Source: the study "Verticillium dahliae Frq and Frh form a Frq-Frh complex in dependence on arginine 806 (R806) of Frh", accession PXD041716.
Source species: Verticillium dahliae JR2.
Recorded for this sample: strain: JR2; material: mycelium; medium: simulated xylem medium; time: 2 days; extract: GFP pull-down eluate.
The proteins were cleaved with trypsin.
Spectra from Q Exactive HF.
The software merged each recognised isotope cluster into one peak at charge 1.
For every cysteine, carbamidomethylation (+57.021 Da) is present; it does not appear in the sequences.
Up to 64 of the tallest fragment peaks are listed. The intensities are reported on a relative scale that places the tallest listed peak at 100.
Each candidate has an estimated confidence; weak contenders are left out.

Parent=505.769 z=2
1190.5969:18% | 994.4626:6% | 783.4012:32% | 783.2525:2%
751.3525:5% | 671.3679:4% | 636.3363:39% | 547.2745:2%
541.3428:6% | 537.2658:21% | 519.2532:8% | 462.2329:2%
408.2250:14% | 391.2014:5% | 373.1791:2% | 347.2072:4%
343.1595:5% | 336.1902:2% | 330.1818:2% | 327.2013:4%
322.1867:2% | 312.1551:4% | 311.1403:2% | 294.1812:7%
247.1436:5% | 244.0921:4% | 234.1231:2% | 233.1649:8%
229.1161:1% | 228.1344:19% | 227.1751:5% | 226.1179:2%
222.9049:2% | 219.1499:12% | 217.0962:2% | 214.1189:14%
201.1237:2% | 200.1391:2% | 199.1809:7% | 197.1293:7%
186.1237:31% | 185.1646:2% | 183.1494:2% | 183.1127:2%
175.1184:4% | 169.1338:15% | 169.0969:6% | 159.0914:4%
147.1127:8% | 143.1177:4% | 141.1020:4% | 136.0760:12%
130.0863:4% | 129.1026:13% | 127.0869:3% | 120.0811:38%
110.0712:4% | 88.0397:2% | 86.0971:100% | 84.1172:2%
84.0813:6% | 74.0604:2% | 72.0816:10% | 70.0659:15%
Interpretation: GGLFVENFK (very strong, 99%)
Modified residues: none
Calculated mass: 1009.5233 Da
Observed mass: 1009.523 Da
Order not shown by the fragments: G1-L3
Annotation:
1190.5969:18% <?> | 994.4626:6% <?> | 783.4012:32% <y6> | 783.2525:2% <?>
751.3525:5% <?> | 671.3679:4% <?> | 636.3363:39% <y5> | 547.2745:2% <?>
541.3428:6% <?> | 537.2658:21% <y4> | 519.2532:8% <y4-H2O> | 462.2329:2% <?>
408.2250:14% <y3> | 391.2014:5% <y3-NH3> | 373.1791:2% <?> | 347.2072:4% <?>
343.1595:5% <int(VEN)> | 336.1902:2% <?> | 330.1818:2% <?> | 327.2013:4% <?>
322.1867:2% <?> | 312.1551:4% <?> | 311.1403:2% <?> | 294.1812:7% <y2>
247.1436:5% <int(FV)> | 244.0921:4% <int(EN)> | 234.1231:2% <?> | 233.1649:8% <?>
229.1161:1% <int(VE)> | 228.1344:19% <b3> | 227.1751:5% <?> | 226.1179:2% <?>
222.9049:2% <?> | 219.1499:12% <int(FV-CO)> | 217.0962:2% <?> | 214.1189:14% <?>
201.1237:2% <int(VE-CO)> | 200.1391:2% <a3> | 199.1809:7% <?> | 197.1293:7% <?>
186.1237:31% <?> | 185.1646:2% <?> | 183.1494:2% <?> | 183.1127:2% <?>
175.1184:4% <?> | 169.1338:15% <?> | 169.0969:6% <?> | 159.0914:4% <?>
147.1127:8% <y1> | 143.1177:4% <?> | 141.1020:4% <?> | 136.0760:12% <?>
130.0863:4% <y1-NH3> | 129.1026:13% <y1-H2O> | 127.0869:3% <?> | 120.0811:38% <F immonium>
110.0712:4% <?> | 88.0397:2% <?> | 86.0971:100% <L/I immonium> | 84.1172:2% <?>
84.0813:6% <K-NH3 immonium> | 74.0604:2% <?> | 72.0816:10% <V immonium> | 70.0659:15% <?>